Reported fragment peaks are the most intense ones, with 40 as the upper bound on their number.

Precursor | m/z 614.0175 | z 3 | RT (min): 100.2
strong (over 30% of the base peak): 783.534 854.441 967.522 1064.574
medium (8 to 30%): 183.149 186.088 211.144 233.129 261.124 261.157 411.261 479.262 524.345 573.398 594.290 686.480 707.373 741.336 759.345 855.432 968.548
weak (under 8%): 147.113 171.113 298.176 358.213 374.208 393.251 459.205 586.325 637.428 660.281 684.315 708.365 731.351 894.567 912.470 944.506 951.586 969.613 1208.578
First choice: VAVC(cam)GASGGIGQPLSLLLK - good, 90%
Precursor mass error: +1.0 ppm
Matched intensity: 39%
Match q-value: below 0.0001
Observed mass: 1839.031 Da
What each peak is:
ion	m/z
y1	147.113
b2	171.113
int. PLS	298.176
int. PLSL	411.261
int. PLSLL	524.345
y5	573.398
int. PLSLLL	637.428
b8-H2O	684.315
y6	686.480
a9	731.351
b9-H2O	741.336
b9	759.345
y7	783.534
y8-NH3	894.567
y9-NH3	951.586
Probable co-eluting peptide: YPLFLDFANK, charge 2, m/z 614.32; its peaks: b2 261.124, y2 261.157, b3 374.208, y4 479.262, y5 594.290, y6 707.373, y7 854.441, y8 967.522, y9 1064.574

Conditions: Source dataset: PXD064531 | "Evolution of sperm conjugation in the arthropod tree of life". Sample conditions: organism: Cuerna striata; material: spermatostyles (pooled from several males); extract: SDS-PAGE gel slice, in-gel tryptic digest; fraction: gel slice 3. Digestion was done with trypsin. The peptides were measured on Orbitrap Fusion Lumos.